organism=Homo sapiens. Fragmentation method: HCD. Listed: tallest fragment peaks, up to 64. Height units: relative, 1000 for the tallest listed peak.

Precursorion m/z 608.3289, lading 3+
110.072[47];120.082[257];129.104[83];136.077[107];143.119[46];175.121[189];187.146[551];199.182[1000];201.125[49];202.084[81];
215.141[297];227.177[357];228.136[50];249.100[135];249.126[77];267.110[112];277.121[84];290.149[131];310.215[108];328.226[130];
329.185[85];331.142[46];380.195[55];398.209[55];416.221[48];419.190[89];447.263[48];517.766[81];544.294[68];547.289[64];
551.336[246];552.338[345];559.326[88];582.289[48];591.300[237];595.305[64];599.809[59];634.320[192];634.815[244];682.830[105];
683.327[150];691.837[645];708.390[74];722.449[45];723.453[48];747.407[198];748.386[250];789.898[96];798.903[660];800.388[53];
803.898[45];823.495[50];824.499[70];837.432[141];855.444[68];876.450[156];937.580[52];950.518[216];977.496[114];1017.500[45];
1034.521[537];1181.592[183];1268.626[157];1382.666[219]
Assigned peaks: 120.082 imm(F) | 175.121 y1 | 187.146 IT-CO internal | 199.182 a2 | 201.125 LS internal | 202.084 NS internal | 215.141 IT internal | 227.177 b2 | 228.136 LN internal | 290.149 y2 | 310.215 b3-H2O | 328.226 b3 | 329.185 TLN internal | 416.221 TLNS internal | 419.190 y3 | 517.766 y9++ | 547.289 y4 | 582.289 y10-H2O++ | 591.300 y10++ | 634.320 y5 | 634.815 y11++ | 682.830 y12-H2O++ | 683.327 y12-NH3++ | 691.837 y12++ | 747.407 y6 | 748.386 y13++ | 789.898 y14-H2O++ | 798.903 y14++ | 855.444 y15++ | 876.450 y7 | 977.496 y8 | 1017.500 y9-NH3 | 1034.521 y9 | 1181.592 y10 | 1268.626 y11 | 1382.666 y12
Best candidate: IITLNSFGTELSKEDR, probability 50% or IITINSFGTELSKEDR, probability 50%
Leucine and isoleucine cannot be told apart here.